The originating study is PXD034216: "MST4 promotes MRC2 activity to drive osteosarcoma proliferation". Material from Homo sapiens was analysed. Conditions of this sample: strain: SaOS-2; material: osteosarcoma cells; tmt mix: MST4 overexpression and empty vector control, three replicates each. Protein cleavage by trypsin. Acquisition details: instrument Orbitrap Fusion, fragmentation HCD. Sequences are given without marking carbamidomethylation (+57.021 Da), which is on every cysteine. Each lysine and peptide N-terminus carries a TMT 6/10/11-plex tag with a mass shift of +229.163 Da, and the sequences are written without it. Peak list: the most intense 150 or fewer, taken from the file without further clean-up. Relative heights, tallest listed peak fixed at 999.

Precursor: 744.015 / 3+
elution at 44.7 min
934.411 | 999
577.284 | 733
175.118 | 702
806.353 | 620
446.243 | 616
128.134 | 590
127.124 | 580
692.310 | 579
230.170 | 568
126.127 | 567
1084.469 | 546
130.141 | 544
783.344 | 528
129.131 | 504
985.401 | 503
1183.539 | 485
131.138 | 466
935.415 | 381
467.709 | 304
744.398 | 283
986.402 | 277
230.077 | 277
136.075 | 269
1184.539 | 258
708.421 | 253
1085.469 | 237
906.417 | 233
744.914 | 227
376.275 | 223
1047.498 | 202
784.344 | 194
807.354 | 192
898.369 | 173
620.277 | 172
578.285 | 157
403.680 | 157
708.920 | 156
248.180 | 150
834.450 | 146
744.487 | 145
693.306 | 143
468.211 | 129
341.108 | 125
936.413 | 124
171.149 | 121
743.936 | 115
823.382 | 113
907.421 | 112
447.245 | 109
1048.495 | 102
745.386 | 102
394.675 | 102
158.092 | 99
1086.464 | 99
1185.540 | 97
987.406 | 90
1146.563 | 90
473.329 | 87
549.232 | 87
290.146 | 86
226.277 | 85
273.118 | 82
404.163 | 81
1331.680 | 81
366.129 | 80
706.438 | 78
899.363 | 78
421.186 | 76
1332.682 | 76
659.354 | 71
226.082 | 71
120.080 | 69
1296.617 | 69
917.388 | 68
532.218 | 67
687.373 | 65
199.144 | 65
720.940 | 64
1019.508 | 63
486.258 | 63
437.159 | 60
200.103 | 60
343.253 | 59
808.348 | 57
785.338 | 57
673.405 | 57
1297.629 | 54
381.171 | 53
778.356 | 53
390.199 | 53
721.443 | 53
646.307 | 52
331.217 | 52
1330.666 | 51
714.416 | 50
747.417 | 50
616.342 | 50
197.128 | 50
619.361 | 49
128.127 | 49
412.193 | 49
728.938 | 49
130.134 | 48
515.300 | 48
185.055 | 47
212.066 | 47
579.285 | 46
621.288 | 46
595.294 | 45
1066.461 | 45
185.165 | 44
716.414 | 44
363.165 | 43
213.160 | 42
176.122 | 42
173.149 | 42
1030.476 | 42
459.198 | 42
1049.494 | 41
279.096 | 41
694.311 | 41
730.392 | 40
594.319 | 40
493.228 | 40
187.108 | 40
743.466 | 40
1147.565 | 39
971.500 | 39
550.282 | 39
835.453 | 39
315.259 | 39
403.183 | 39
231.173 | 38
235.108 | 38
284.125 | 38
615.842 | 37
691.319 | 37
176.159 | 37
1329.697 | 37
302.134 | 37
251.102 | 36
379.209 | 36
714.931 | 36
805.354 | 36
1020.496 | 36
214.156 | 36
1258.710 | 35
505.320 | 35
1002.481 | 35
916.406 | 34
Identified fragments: 126.127 tag reporter; 127.124 tag reporter; 128.127 tag reporter; 128.134 tag reporter; 129.131 tag reporter; 130.134 tag reporter; 130.141 tag reporter; 131.138 tag reporter; 136.075 Y immonium; 158.092 y1-NH3; 171.149 internal VV-CO; 175.118 y1; 176.122 y1 13C; 185.165 internal IV-CO; 187.108 internal VS; 199.144 internal VV; 200.103 internal AQ; 213.160 internal IV; 230.077 internal DN; 230.170 tag ion; 231.173 tag ion 13C; 235.108 internal YA; 251.102 internal DY-CO; 273.118 y2-NH3; 279.096 internal DY; 290.146 y2; 302.134 y5-NH3++; 331.217 b1; 363.165 internal YAQ; 366.129 internal SDY; 404.163 y3-NH3; 421.186 y3; 446.243 b2; 447.245 b2 13C; 532.218 y4-NH3; 577.284 b3; 578.285 b3 13C; 579.285 b3 13C2; 620.277 y5; 692.310 b4; 693.306 b4 13C; 694.311 b4 13C2; 778.356 a5; 783.344 y6; 784.344 y6 13C; 806.353 b5; 807.354 b5 13C; 898.369 y7; 906.417 a6; 907.421 a6 13C; 916.406 b6-H2O; 917.388 b6-NH3; 934.411 b6; 935.415 b6 13C; 936.413 b6 13C2; 985.401 y8; 986.402 y8 13C; 987.406 y8 13C2; 1030.476 b7-NH3; 1047.498 b7; 1048.495 b7 13C; 1049.494 b7 13C2; 1066.461 y9-H2O; 1084.469 y9; 1085.469 y9 13C; 1086.464 y9 13C2; 1146.563 b8; 1147.565 b8 13C; 1183.539 y10; 1184.539 y10 13C; 1185.540 y10 13C2; 1296.617 y11; 1297.629 y11 13C
Candidate: TDMDNQIVVSDYAQMDR - 0.99
Formula: C89[13C]4H149N24[15N]O34S2; Monoisotopic mass: 2229.0245 Da; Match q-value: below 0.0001; From protein: T-complex protein 1 subunit delta (CCT4, P50991); Location: 258-274; Protein's organism: Homo sapiens; Observed mass: 2229.023 Da; Order taken from the database: A13-Q14